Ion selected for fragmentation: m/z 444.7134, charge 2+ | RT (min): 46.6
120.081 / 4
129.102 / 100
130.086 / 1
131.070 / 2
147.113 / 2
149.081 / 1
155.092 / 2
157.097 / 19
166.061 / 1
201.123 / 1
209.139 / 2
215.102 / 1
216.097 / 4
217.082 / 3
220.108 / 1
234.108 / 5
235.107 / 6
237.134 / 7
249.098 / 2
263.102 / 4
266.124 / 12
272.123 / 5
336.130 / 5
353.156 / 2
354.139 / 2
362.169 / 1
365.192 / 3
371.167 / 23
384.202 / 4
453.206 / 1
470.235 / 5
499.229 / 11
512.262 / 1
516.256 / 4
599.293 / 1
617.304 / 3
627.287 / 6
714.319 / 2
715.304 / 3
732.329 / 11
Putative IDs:
* GVDFVHQS (confidence 0.99)
Modified residues: none
Calculated mass: 887.4137 Da
Intensity explained: 90%
Bonds covered: 5 of 7
Protein's organism: Marchantia polymorpha
Measured neutral mass: 887.412 Da
Ions assigned: [(120.081, "immonium F"), (129.102, "a2"), (157.097, "b2"), (209.139, "int. VH-28"), (215.102, "int. VD"), (216.097, "y2-18"), (217.082, "y2-17"), (234.108, "y2"), (235.107, "int. DF-28"), (237.134, "int. VH"), (263.102, "int. DF"), (266.124, "int. HQ"), (272.123, "b3"), (353.156, "y3-18"), (354.139, "y3-17"), (362.169, "int. VDF"), (365.192, "int. VHQ"), (371.167, "y3"), (384.202, "int. FVH"), (453.206, "y4-17"), (470.235, "y4"), (499.229, "int. DFVH"), (512.262, "int. FVHQ"), (599.293, "y5-18"), (617.304, "y5"), (714.319, "y6-18"), (715.304, "y6-17"), (732.329, "y6")]

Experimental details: Taxonomy: Marchantia polymorpha. Cleavage enzyme: trypsin. The instrument was Orbitrap Exploris 480, and the fragmentation method was HCD.